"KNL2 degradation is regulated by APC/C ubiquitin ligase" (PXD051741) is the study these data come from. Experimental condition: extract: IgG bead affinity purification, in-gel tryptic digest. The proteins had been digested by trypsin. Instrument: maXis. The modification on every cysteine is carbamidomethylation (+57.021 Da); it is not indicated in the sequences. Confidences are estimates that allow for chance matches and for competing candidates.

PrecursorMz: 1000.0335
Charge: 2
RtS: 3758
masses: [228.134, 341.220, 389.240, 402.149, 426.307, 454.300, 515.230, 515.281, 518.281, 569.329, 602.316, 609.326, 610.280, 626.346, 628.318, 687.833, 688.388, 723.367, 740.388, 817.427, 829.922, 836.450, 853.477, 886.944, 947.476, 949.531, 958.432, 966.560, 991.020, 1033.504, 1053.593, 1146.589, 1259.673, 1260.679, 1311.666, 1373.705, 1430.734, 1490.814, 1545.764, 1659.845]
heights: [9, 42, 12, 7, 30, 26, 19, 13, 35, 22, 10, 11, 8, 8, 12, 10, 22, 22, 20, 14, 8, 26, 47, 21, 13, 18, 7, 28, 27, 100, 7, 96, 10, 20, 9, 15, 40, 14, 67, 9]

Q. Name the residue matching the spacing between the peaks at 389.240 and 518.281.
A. Gap: 129.041 | Match: glutamate (E) | Residue mass: 129.043

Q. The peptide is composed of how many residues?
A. 18 residues.

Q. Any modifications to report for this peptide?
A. No, nothing to report.

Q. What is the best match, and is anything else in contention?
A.
1. LLNIDGNIISEEGIEELK	99%

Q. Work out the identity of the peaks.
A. 389.240 [y3] | 518.281 [y4] | 688.388 [y6] | 817.427 [y7] | 1033.504 [y9] | 1146.589 [y10] | 1259.673 [y11] | 1373.705 [y12] | 1430.734 [y13] | 1545.764 [y14] | 829.922 [y15 2+] | 886.944 [y16 2+] | 341.220 [b3] | 454.300 [b4] | 569.329 [b5] | 626.346 [b6] | 740.388 [b7] | 853.477 [b8] | 966.560 [b9] | 1053.593 [b10] | 1311.666 [b12] | 609.326 [b6-NH3] | 723.367 [b7-NH3] | 836.450 [b8-NH3] | 949.531 [b9-NH3] | 426.307 [a4] | 991.020 [prec-H2O 2+] | 228.134 [int. LN]

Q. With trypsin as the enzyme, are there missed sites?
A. Count: 0.

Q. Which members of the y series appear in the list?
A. y3, y4, y6, y7, y9, y10, y11, y12, y13, y14, y15 and y16.

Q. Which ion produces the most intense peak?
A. m/z 1033.504 corresponds to y9, i.e. the last 9 residues (SEEGIEELK), charge 1+.